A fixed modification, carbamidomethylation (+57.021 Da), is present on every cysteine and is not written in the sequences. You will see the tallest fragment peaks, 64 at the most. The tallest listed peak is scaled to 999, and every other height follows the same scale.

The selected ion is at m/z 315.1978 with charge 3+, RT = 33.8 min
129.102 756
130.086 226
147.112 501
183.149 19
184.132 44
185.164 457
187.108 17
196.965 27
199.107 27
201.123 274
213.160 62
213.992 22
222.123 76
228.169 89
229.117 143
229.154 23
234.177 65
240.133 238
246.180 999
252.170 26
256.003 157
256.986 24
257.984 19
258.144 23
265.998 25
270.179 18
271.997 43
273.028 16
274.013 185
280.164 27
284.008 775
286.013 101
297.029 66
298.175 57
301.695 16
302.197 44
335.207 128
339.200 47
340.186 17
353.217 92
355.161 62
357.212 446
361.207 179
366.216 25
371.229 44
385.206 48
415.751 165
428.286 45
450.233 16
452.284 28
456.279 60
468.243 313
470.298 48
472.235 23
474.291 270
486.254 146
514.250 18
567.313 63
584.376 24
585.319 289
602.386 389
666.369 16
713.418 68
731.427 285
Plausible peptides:
1. LVEKLDVK - very high
Modified residues: none | Chemical formula: C43H78N10O13 | Error: -3.6 ppm | From protein: Fermitin family homolog 2 (FERMT2, Q96AC1) | Location: 48-55 | Neutral mass: 942.572 Da | Order not fixed by the main ion series: none
Peak identities: 246.180: y(2) | 129.102: y(1)-H2O | 147.112: y(1) | 185.164: a(2) | 357.212: y(6)-H2O^2 | 602.386: y(5) | 731.427: y(6) | 201.123: internal-VE-CO | 474.291: y(4) | 240.133: internal-EK-H2O | 130.086: y(1)-NH3 | 361.207: y(3) | 415.751: y(7)^2 | 486.254: internal-EKLD | 229.117: internal-VE | 353.217: internal-EKL-H2O | 228.169: y(2)-H2O | 713.418: y(6)-H2O | 213.160: b(2) | 456.279: y(4)-H2O | 470.298: b(4) | 371.229: internal-EKL | 452.284: b(4)-H2O | 366.216: y(6)^2 | 584.376: y(5)-H2O | 229.154: y(2)-NH3 | 258.144: internal-EK | 301.695: y(5)^2

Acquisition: Taxonomy: Homo sapiens. Protease for the digest: trypsin. Spectra were acquired by HCD fragmentation.